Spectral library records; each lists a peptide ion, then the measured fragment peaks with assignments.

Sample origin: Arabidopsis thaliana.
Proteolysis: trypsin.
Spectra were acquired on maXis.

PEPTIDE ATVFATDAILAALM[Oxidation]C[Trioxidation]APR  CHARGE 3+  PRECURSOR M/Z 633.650
255.145	85 [y2-NH3+]
272.171	999 [y2+]
298.176	68
314.128	35
343.207	121 [y3+]
373.189	40
374.212	46
401.207	53
407.225	28
417.161	51
419.230	46 [b4+]
466.287	34
472.240	70
474.657	43
490.265	63 [b5+]
492.261	47
506.223	64
530.261	47
534.253	76
562.278	47
568.335	35
580.234	42
584.281	73
591.315	72 [b6+]
601.286	44
614.215	49
624.757	42
631.358	33
635.304	83
641.237	47 [y5+]
657.357	30
661.323	39
714.388	31
718.371	49
720.406	27
726.381	37
732.357	43 [y14-NH3++]
754.315	109 [y6+]
777.387	61 [b8+]
778.379	42
785.399	41
785.460	47
788.423	37
803.432	38
825.350	100 [y7+]
857.464	41
872.449	59 [b9-H2O+]
873.480	20
890.462	133 [b9+]
896.407	55 [y8+]
940.455	42
953.427	42
966.485	43
976.500	49
1009.476	108 [y9+]
Reliability: 90%